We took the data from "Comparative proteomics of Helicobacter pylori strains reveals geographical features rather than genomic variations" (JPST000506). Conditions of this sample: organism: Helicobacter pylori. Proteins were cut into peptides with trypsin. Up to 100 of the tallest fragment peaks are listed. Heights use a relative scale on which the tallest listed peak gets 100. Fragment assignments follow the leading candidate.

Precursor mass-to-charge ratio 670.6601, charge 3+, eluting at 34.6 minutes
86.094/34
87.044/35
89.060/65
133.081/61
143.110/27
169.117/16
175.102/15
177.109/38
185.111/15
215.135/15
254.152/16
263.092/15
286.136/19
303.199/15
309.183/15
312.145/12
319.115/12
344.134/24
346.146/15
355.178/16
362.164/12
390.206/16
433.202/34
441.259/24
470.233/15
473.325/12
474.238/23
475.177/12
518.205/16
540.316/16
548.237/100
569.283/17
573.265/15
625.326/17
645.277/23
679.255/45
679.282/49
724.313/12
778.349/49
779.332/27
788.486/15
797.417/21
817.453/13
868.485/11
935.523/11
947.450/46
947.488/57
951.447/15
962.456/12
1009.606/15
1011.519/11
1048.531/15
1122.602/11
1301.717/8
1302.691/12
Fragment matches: y_3 +VGK = 303.199 | y_9++ = 474.238 | y_10 +T = 1048.531 | b_2 +[+57.0215]-ID = 286.136 | b_3 +F = 433.202 | b_4 +D = 548.237 | b_5 +M = 679.282 | b_6 +V = 778.349 | b_8 +IA = 962.456 | internal DMV = 346.146 | internal PDMMAV = 645.277 | imm L/I = 86.094
Peptide call: [+57.0215]-IDFDMVIATPDMMAVVGK, probability 40%